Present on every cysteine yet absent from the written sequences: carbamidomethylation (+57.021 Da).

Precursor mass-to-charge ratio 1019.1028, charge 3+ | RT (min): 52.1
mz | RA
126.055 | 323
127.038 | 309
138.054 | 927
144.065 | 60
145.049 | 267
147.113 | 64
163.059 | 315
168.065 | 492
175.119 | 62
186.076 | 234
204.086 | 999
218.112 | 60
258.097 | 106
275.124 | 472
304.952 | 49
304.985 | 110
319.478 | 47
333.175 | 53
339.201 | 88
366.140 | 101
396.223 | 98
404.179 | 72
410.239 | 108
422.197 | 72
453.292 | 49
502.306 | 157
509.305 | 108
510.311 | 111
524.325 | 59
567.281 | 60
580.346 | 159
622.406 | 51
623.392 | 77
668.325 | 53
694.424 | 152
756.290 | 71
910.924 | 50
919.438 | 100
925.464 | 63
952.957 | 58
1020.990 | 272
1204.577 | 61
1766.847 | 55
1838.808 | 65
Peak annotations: 147.11 = y(1), 333.18 = y(3), 567.28 = y(5), 668.33 = y(6), 925.46 = y(9), 275.12 = b(2), 422.20 = b(3), 404.18 = b(3)-H2O, 138.05 = oxonium HexNAc fragment, 144.07 = oxonium HexNAc fragment, 168.07 = oxonium HexNAc-2H2O, 186.08 = oxonium HexNAc-H2O, 204.09 = oxonium HexNAc, 366.14 = oxonium HexHexNAc, 919.44 = Y0++, 1020.99 = Y1++
Proposed peptide: HHFYTN(HexNAc2Hex5)ISGLTSFGEK at M+1
Certainty: 90%
Competing matches: none in contention
Elemental formula: C130H196N24O60
Calculated monoisotopic mass: 3053.3024 Da
Share of listed intensity explained: 56%
Protein: Dipeptidase 3 (Dpep3, Q9DA79)
Position in protein: 235-250
Taxon: Mus musculus
Neutral mass: 3054.287 Da (M+1 peak)
Stretches of unproven order: Y4-I7, S8-L10, S12-F13, G14-E15

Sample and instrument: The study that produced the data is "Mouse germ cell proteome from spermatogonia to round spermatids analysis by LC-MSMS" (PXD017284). The biological material was derived from Mus musculus. Proteins were cut into peptides with trypsin. Instrument: Q Exactive HF; fragmentation: HCD.